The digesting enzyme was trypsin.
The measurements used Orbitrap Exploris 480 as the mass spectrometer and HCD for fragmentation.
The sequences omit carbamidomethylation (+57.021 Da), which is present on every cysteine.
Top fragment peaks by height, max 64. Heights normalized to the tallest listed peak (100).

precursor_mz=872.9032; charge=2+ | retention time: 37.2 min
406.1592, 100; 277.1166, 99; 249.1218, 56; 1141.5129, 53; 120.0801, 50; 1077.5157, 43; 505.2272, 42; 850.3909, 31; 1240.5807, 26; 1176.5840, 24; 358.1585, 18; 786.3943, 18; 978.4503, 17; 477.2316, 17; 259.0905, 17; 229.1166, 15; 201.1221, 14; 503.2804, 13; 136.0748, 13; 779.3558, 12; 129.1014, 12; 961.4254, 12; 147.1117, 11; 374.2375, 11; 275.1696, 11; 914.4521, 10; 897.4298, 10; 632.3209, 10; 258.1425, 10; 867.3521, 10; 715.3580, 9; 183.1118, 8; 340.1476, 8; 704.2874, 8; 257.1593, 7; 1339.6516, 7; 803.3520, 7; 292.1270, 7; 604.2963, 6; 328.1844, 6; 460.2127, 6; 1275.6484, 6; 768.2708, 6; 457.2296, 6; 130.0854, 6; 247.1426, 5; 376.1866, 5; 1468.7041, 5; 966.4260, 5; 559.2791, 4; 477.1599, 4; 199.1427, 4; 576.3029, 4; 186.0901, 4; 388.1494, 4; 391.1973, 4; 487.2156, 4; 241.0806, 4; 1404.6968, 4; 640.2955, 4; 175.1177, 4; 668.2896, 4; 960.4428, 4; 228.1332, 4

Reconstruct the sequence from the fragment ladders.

Taking the precursor at m/z 872.9032 with its charge of 2+, we get a neutral mass of 1743.792 Da.

y series (read from the C-terminus; start 19.018, water plus a proton):
y1 147.1117: +128.0939 = K
y2 275.1696: +128.0579 = Q
y3 374.2375: +99.0679 = V
y4 503.2804: +129.0429 = E
y5 632.3209: +129.0405 = E
y6 779.3558: +147.0349 = M(+15.99)
y7 850.3909: +71.0351 = A
y8 978.4503: +128.0594 = Q
y9 1141.5129: +163.0626 = Y
y10 1240.5807: +99.0678 = V
y11 1339.6516: +99.0709 = V
Gap between the last y ion and the whole peptide (MH+): 405.15 = an unassigned stretch

b ladder (N-terminus first), start = proton (1.007):
b2 277.1166: +276.1093 = a gap that could be E + F
b3 406.1592: +129.0426 = E
b4 505.2272: +99.0680 = V
b5 604.2963: +99.0691 = V

What the steps support is <276.1093>EVVYQAM[Oxidation]EEVQK; they leave the rest open.

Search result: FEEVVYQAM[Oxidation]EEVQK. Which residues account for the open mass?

Gap 276.1093 -> FE (276.111)
Peptide mass: 1743.803 Da (calculated).

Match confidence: 0.99
Fragment matches:
406.1592,b3+
277.1166,b2+
249.1218,a2+
1141.5129,y9+
120.0801,imm. F
1077.5157,y9-CH4SO+
505.2272,b4+
850.3909,y7+
1240.5807,y10+
1176.5840,y10-CH4SO+
358.1585,EEV internal
786.3943,y7-CH4SO+
978.4503,y8+
477.2316,a4+
259.0905,EE internal
229.1166,EV internal
201.1221,EV-CO internal
503.2804,y4+
136.0748,imm. Y
779.3558,y6+
129.1014,y1-H2O+
961.4254,y8-NH3+
147.1117,y1+
374.2375,y3+
275.1696,y2+
914.4521,y8-CH4SO+
632.3209,y5+
258.1425,y2-NH3+
715.3580,y6-CH4SO+
340.1476,EEV-H2O internal
257.1593,y2-H2O+
1339.6516,y11+
292.1270,YQ internal
604.2963,b5+
328.1844,EVV internal
1275.6484,y11-CH4SO+
457.2296,EEVV internal
130.0854,y1-NH3+
477.1599,AM[Oxidation]EE internal
199.1427,VV internal
576.3029,a5+
388.1494,b3-H2O+
391.1973,VYQ internal
487.2156,b4-H2O+
241.0806,EE-H2O internal
1404.6968,y12-CH4SO+
960.4428,y8-H2O+
228.1332,VQ internal